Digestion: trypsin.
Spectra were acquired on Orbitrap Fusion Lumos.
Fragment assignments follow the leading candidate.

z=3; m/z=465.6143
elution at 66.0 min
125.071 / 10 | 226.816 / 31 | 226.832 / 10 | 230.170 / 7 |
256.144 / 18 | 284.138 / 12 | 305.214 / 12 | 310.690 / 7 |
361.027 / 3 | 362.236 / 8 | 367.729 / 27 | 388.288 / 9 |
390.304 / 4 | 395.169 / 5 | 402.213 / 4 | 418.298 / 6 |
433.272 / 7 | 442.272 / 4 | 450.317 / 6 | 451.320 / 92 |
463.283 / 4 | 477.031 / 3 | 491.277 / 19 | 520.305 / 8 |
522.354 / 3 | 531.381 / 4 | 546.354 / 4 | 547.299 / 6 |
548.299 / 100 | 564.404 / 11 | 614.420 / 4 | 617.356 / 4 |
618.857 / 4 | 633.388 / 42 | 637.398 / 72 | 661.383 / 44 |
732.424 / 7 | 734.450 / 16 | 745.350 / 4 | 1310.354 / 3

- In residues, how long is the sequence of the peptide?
  7 residues.

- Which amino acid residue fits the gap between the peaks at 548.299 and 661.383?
  gap=113.084; residue=leucine or isoleucine (L/I); residue mass=113.084

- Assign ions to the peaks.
  m/z 451.320: y(1) +K(tmtpro)
m/z 637.398: y(2) +W
m/z 734.450: y(3) +P
m/z 367.729: y(3)^2
m/z 362.236: b(1) +(tmtpro)-G
m/z 491.277: b(2) +E
m/z 548.299: b(3) +G
m/z 661.383: b(4) +I
m/z 310.690: y(2)-NH3^2
m/z 463.283: a(2)
m/z 520.305: a(3)
m/z 633.388: a(4)
m/z 256.144: int. PW-CO
m/z 284.138: int. PW
m/z 305.214: whole tag

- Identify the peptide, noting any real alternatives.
  * (tmtpro)-GEGIPWK(tmtpro) (near certain, 99%)

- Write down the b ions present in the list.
  b1, b2, b3 and b4.

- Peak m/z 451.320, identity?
  You are looking at y(1) at m/z 451.320, which corresponds to the last residue (K), charge 1+.